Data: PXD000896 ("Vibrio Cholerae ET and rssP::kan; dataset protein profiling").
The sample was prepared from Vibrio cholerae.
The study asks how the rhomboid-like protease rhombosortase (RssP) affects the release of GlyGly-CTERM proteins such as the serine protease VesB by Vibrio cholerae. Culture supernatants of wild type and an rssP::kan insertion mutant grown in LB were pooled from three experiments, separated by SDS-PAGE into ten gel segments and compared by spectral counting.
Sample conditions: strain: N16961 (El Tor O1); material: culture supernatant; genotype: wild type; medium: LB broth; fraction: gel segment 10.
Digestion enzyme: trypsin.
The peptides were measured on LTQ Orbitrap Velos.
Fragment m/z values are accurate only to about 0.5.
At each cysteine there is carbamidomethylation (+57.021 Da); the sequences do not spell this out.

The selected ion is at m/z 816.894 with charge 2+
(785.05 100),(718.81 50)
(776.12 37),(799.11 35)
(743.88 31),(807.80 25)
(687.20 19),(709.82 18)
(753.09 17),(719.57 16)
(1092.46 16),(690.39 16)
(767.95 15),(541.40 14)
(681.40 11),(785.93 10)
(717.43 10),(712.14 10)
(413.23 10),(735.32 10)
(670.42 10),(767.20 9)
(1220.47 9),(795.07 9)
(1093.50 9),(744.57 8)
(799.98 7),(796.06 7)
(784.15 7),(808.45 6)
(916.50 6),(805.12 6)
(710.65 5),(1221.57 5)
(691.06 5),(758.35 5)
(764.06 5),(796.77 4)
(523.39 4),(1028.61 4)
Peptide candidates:
1. VPGPHNDLM[Oxidation]DKHEK (prob. 99%)
Mods: oxidation on M9
Formula: C69H109N21O23S
Calculated mass: 1631.7726 Da
Backbone bonds with an ion: 6 of 13
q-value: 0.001
Precursor neutral mass: 1631.773 Da
Ion assignments:
718.81	y12++
743.88	b13++
807.80	p-H2O++
1092.46	b10
690.39	y11++
541.40	y4
681.40	y11-H2O++
717.43	b7
413.23	y3
1220.47	b11
1093.50	b10 M+1
916.50	y7
1221.57	b11 M+1
758.35	y13-H2O++
523.39	y4-H2O